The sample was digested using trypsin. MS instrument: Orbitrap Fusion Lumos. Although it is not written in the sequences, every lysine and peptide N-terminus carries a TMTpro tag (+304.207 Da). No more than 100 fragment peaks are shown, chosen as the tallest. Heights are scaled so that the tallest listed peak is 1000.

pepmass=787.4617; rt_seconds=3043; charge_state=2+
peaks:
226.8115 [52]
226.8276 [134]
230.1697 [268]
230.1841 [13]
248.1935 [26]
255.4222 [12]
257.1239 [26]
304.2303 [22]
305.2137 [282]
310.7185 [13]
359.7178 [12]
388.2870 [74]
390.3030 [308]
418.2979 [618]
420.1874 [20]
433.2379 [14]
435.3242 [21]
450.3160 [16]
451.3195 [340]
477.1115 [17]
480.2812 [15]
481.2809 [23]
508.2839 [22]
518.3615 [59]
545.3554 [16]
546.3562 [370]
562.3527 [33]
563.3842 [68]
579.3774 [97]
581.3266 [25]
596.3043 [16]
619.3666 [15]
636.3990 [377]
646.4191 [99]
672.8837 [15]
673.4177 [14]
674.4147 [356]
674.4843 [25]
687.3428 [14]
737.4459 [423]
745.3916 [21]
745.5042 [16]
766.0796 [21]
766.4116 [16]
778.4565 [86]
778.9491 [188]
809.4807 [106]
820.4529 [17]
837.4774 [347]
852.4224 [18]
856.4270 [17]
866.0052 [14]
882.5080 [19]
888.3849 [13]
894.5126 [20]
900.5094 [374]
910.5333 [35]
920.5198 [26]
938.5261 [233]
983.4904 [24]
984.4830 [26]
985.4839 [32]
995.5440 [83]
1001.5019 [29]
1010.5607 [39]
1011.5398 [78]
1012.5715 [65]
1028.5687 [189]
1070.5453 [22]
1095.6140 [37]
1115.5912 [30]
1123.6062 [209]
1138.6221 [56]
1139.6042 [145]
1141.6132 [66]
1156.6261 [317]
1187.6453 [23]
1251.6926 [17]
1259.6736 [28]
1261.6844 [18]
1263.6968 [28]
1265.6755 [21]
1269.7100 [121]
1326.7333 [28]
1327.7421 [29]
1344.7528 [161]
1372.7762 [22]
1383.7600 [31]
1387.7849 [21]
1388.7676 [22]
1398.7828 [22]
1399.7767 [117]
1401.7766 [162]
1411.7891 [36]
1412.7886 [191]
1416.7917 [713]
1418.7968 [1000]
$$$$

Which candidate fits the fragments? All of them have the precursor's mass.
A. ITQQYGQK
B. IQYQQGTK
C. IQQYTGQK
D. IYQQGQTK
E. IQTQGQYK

Answer: C
For the b and y ions, the match counts are 8 for A, 8 for B, 14 for C, 7 for D and 6 for E.

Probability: 99%
Identified fragments:
internal QQ: 257.1239
whole tag: 305.2137
a1: 390.3030
b1: 418.2979
internal QQY: 420.1874
y1: 451.3195
a2: 518.3615
b2: 546.3562
y2-17: 562.3527
y2: 579.3774
y3-17: 619.3666
y3: 636.3990
a3: 646.4191
b3: 674.4147
y4: 737.4459
p-18^2+: 778.4565
p-17^2+: 778.9491
a4: 809.4807
b4-17: 820.4529
b4: 837.4774
y5: 900.5094
a5: 910.5333
b5-18: 920.5198
b5: 938.5261
b6: 995.5440
y6-18: 1010.5607
y6-17: 1011.5398
y6: 1028.5687
a7: 1095.6140
b7: 1123.6062
y7-18: 1138.6221
y7-17: 1139.6042
y7: 1156.6261